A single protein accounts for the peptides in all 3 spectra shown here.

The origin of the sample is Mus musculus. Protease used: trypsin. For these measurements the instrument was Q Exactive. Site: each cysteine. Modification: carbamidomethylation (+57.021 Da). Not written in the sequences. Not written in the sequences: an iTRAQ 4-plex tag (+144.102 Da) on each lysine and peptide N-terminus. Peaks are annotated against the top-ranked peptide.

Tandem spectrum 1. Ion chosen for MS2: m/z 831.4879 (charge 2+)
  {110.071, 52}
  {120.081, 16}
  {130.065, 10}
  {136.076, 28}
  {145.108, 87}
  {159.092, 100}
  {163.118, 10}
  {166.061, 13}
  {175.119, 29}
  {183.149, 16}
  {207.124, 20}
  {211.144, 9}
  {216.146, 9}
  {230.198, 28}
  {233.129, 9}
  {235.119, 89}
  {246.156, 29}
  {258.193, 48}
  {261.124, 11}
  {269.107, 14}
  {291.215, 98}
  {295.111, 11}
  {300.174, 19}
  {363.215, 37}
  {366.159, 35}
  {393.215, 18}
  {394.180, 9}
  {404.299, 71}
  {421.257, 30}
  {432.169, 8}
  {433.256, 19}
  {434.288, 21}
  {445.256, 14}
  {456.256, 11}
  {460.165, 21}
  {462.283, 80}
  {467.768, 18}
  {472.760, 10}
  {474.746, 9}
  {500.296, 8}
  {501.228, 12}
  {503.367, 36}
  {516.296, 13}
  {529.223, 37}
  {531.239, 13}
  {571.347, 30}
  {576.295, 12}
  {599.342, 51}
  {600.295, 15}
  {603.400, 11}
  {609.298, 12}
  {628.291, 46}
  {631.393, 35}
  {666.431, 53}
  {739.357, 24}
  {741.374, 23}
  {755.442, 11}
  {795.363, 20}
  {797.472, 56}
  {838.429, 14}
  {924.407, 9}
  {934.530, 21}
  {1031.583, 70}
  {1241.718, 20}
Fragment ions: y1 (291.215); y2 (404.299); y3 (503.367); y4 (666.431); y5 (797.472); y6 (934.530); y6²⁺ (467.768); y7 (1031.583); y7²⁺ (516.296); y9 (1241.718); b1 (258.193); b2 (421.257); b4 (631.393); b6²⁺ (433.256); b3-H2O (500.296); a1 (230.198); a4 (603.400); int(PHM) (366.159); int(MYV) (394.180); int(HMY) (432.169); int(PLPH) (445.256); int(PHMY) (529.223); int(HMYV) (531.239); int(PLPHM) (576.295); int(PHMYV) (628.291); int(PLPHMY) (739.357); int(PHMYVI) (741.374); imm H (110.071); imm Y (136.076); cleaved tag (145.108)
Top hit: IYPLPHMYVIK [0.99]

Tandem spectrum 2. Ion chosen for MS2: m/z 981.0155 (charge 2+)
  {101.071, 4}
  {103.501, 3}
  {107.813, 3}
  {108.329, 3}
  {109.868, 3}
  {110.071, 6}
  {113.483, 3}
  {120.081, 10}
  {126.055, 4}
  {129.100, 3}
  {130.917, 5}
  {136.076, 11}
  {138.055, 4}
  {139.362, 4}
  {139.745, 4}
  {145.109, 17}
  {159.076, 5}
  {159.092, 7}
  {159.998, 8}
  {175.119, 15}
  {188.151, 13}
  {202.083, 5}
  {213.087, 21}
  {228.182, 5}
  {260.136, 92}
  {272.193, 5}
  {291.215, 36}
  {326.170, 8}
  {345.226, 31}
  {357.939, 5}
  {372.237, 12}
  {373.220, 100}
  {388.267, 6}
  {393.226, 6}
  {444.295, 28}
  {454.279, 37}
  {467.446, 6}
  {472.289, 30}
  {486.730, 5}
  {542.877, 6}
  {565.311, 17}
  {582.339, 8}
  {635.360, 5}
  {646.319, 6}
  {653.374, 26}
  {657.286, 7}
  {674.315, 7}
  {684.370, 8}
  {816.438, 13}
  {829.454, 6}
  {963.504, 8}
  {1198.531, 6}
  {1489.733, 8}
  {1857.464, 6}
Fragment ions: y1 (291.215); y2 (454.279); y3 (582.339); y4 (653.374); y5 (816.438); y6 (963.504); y11 (1489.733); b1 (260.136); b2 (373.220); b3 (472.289); b5 (684.370); y3-NH3 (565.311); y4-H2O (635.360); a2 (345.226); a3 (444.295); int(SN) (202.083); int(PD) (213.087); int(PDL) (326.170); int(PDLSNF) (674.315); imm Q (101.071); imm F (120.081); imm Y (136.076); cleaved tag (145.109)
Top hit: DLVPDLSNFYAQYK [0.99]

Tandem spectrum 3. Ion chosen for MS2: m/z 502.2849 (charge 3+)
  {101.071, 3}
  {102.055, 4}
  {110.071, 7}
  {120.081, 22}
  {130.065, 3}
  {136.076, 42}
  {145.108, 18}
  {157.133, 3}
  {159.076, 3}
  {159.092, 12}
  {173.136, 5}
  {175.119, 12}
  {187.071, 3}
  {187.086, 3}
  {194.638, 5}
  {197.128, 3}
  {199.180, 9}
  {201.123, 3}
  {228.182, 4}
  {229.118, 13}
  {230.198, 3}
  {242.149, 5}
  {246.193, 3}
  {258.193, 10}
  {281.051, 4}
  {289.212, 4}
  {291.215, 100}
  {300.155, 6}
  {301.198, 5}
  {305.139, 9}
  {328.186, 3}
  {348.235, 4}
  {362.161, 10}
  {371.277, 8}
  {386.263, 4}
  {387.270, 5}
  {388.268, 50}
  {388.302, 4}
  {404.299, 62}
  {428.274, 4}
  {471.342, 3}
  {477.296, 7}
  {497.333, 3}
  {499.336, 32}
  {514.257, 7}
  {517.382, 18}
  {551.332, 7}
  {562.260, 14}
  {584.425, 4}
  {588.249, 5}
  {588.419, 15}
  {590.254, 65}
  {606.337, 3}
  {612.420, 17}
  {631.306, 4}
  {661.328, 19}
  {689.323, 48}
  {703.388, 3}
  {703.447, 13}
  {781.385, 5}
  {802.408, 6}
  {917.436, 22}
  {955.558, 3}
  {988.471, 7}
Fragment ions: y1 (291.215); y2 (404.299); y3 (517.382); y4 (588.419); y5 (703.447); b1 (305.139); b2 (362.161); b4 (590.254); b5 (689.323); b6 (802.408); b7 (917.436); b8 (988.471); y2-NH3 (387.270); a4 (562.260); a5 (661.328); int(DA-CO) (159.076); int(DA) (187.071); int(LD-CO) (201.123); int(LD) (229.118); int(LDA) (300.155); int(VLD) (328.186); cleaved tag (145.108)
Top hit: CGPMVLDALIK [0.99]

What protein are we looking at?
Succinate dehydrogenase [ubiquinone] iron-sulfur subunit, mitochondrial (Sdhb, Q9CQA3).

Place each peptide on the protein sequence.
CGPMVLDALIK (70-80), IYPLPHMYVIK (129-139), DLVPDLSNFYAQYK (140-153).

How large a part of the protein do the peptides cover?
The covered part amounts to 36 of 282 residues (13%).